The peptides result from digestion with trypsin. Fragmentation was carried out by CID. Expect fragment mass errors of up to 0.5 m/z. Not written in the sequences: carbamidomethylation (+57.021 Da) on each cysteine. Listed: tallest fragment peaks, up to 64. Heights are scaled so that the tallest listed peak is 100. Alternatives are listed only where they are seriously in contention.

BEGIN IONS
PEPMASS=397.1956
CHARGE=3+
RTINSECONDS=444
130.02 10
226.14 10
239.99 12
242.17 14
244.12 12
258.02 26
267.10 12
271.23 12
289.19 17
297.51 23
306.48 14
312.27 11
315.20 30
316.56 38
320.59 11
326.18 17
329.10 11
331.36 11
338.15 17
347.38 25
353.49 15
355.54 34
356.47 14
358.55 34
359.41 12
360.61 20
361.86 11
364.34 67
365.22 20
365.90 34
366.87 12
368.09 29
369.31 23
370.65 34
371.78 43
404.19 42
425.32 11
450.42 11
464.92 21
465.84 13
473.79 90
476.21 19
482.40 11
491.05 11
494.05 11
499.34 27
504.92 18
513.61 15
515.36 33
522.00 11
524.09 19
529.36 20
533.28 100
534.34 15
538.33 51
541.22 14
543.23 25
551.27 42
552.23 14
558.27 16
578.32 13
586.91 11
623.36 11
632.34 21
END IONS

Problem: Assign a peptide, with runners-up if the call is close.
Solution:
- NEKGEVEQEK - 99%

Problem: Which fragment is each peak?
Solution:
mz,ion
244.12,b2
316.56,y5^2 or y8^3
404.19,y3
473.79,y8^2
533.28,y4
534.34,y4 iso1
538.33,y9^2
558.27,b5
632.34,y5